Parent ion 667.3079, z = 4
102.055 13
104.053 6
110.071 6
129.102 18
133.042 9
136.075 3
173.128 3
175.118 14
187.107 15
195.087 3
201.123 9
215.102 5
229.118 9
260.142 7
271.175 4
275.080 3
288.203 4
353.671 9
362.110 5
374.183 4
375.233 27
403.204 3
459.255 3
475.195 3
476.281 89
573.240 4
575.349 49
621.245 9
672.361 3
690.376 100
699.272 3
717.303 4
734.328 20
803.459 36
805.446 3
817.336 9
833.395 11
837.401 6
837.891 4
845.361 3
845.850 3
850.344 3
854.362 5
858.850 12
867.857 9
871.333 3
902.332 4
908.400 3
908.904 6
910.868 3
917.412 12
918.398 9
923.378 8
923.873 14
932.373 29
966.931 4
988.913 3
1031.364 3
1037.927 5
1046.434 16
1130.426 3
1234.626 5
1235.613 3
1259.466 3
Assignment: MKNSC(+57.02)IVC(+57.02)NMGHSNTEIDVTSLR
Match confidence: very high
Lower-ranked matches: n/a
PTMs: carbamidomethylation on C5 and carbamidomethylation on C8
Precursor mass error: -2.1 ppm
Matched intensity: 86%
Protein: S-adenosylhomocysteine hydrolase-like protein 1 (AHCYL1, O43865)
Protein positions: 388-410
Precursor neutral mass: 2665.202 Da
Peak assignments:
ion	m/z
imm. E	102.055
imm. M	104.053
imm. H	110.071
imm. C(cam)	133.042
internal VT-CO	173.128
y1	175.118
internal DV-CO	187.107
internal GH	195.087
internal VT	201.123
internal DV	215.102
internal ID	229.118
b2	260.142
y2-NH3	271.175
internal C(+57.02)N	275.080
y2	288.203
internal NSC(+57.02)	362.110
b3	374.183
y3	375.233
y4-NH3	459.255
internal NSC(+57.02)I	475.195
y4	476.281
y5	575.349
b5	621.245
y6-H2O	672.361
y6	690.376
b6-NH3	717.303
b6	734.328
y7	803.459
b14++	817.336
b7	833.395
y15++	837.401
b15-H2O++	858.850
b15++	867.857
y16-H2O++	908.400
y16-NH3++	908.904
y16++	917.412
b16-H2O++	923.378
b16-NH3++	923.873
b16++	932.373
b17++	988.913
b18-NH3++	1037.927
b18++	1046.434
y11	1234.626

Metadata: Source species: Homo sapiens. Sample conditions: extract: whole proteome; method: triplex SILAC (light/medium/heavy), basic reversed-phase fractionation, Q Exactive; silac mix: light lenalidomide 1 uM, medium lenalidomide 10 uM, heavy DMSO; fraction: 07. Digestion was done with trypsin. Tandem mass spectra were obtained by HCD.